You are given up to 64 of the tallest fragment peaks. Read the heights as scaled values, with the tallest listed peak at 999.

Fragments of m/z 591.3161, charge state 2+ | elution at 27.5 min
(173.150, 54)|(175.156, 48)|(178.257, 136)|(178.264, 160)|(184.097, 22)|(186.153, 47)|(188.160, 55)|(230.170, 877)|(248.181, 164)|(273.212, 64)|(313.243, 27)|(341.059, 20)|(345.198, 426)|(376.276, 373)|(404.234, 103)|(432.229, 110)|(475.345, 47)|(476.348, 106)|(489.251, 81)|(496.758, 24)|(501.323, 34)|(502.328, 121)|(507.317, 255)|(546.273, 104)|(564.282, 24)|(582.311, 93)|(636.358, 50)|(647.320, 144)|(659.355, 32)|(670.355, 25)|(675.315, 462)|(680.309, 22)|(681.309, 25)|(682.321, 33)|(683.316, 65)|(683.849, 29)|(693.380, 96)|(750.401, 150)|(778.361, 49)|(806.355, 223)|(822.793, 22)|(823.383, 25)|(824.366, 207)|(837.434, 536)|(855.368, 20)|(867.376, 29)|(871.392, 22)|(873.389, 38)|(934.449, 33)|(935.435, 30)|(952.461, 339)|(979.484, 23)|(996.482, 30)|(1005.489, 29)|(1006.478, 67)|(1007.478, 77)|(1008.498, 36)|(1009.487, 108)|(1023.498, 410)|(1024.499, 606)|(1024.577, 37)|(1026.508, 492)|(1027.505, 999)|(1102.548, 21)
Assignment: [+229.1629]-DSGGEMK[+229.1629]
Conf.: 99%
Molecular formula: C43[13C]8H86N10[15N]2O17S
Calculated mass: 1180.6164 Da
Explained intensity: 45%
Order not fixed by the main ion series: none
Annotated peaks: 376.276 = y1, 507.317 = y2, 636.358 = y3, 693.380 = y4, 750.401 = y5, 837.434 = y6, 345.198 = b1, 432.229 = b2, 489.251 = b3, 546.273 = b4, 675.315 = b5, 806.355 = b6, 404.234 = a2, 647.320 = a5, 778.361 = a6, 582.311 = precursor-H2O^2, 230.170 = intact tag

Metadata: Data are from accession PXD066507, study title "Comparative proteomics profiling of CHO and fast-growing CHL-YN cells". The origin of the sample is Cricetulus griseus. Sample details: tmt channels: CHO-K1-IgG cells, CHL-YN-IgG cells, lung tissue (triplicates); fraction: 23. Digestion protease: trypsin. The instrument in this experiment was Orbitrap Fusion Lumos; ions were fragmented by HCD.